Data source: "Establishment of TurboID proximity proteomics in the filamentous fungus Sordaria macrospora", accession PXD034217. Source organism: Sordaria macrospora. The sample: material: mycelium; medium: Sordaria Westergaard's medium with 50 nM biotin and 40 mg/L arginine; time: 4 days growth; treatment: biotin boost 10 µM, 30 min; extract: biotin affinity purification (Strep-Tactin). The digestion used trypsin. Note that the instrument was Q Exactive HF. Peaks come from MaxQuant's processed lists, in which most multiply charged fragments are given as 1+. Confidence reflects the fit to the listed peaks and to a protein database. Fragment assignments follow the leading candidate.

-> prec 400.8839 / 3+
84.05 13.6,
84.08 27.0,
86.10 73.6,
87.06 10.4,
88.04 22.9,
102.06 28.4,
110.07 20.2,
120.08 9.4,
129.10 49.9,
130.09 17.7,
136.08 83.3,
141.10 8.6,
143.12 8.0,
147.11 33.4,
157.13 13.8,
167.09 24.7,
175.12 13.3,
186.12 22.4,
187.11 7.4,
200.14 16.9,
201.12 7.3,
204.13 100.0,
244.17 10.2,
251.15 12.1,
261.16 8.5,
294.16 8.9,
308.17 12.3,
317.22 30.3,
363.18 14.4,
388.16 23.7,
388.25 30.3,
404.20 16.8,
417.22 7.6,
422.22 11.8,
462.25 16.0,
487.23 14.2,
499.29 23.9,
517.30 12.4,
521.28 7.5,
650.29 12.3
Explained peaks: y1 +K 147.11; y2 +G 204.13; y3 +I 317.22; y4 +A 388.25; y5 +E 517.30; b3 +NIH[+57.0215] 422.22; b4 +V 521.28; y1-18 129.10; y1-17 130.09; y2-18 186.12; y2-17 187.11; y5-18 499.29; a1 87.06; a2 200.14; int. H[+57.0215]V 294.16; int. IH[+57.0215] 308.17; Imm-E-18 84.05; Imm-K-17 84.08; Imm-L/I 86.10; Imm-E 102.06; Imm-H 110.07; Imm-Y 136.08
Candidate: NIH[+57.0215]VYEAIGK
Certainty: 0.40
Could also be: [+57.0215]-NIHVYEAIGK 0.35
Measured neutral mass: 1199.630 Da